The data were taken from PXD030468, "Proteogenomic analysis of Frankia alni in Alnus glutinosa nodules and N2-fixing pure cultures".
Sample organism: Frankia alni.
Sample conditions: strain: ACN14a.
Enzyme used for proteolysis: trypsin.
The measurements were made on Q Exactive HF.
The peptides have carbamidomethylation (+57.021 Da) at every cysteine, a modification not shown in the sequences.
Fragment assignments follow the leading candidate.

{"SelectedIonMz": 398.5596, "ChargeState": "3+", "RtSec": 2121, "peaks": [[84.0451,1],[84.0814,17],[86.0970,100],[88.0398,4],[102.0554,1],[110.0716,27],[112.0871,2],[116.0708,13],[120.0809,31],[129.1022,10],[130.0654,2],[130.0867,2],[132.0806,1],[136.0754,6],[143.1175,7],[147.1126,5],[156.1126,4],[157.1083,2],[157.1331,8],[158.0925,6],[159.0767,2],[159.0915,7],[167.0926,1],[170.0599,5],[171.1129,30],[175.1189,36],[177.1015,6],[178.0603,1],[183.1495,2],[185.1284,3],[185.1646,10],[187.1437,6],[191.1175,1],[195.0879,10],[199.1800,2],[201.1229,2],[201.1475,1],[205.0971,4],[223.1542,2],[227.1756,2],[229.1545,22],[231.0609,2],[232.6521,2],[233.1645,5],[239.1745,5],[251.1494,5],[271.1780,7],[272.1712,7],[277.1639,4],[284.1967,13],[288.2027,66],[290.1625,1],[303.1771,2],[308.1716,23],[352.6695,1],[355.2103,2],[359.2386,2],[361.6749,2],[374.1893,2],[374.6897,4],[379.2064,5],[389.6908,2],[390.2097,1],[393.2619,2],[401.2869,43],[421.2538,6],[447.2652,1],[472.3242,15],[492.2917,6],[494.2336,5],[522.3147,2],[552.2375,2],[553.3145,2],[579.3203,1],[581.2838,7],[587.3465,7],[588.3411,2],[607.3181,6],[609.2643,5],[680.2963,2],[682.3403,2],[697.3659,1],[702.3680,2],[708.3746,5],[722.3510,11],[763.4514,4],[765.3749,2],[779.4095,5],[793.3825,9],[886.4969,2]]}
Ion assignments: 86.0970 [L/I immonium], 88.0398 [D immonium], 110.0716 [H immonium], 112.0871 [R-NH3 immonium], 143.1175 [a2+], 157.1083 [y1-H2O+], 157.1331 [LA-CO internal], 158.0925 [y1-NH3+], 167.0926 [GH-CO internal], 171.1129 [b2+], 175.1189 [y1+], 185.1284 [LA internal], 195.0879 [GH internal], 199.1800 [IL-CO internal], 201.1475 [y3++], 223.1542 [HL-CO internal], 227.1756 [IL internal], 231.0609 [DD internal], 251.1494 [HL internal], 271.1780 [y2-NH3+], 288.2027 [y2+], 290.1625 [b3-H2O+], 308.1716 [b3+], 352.6695 [b7-H2O++], 361.6749 [b7++], 379.2064 [GHLA internal], 393.2619 [a4+], 401.2869 [y3+], 421.2538 [b4+], 472.3242 [y4+], 492.2917 [b5+], 579.3203 [a6+], 587.3465 [y5+], 607.3181 [b6+], 722.3510 [b7+], 793.3825 [b8+], 886.4969 [y8+]
Assignment: LGHLADDAILR (very strong)
Mods: none; Molecular formula: C52H88N16O16; Calculated monoisotopic mass: 1192.6564 Da; Error: +0.5 ppm; Explained intensity: 64%; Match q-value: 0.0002; Observed mass: 1192.657 Da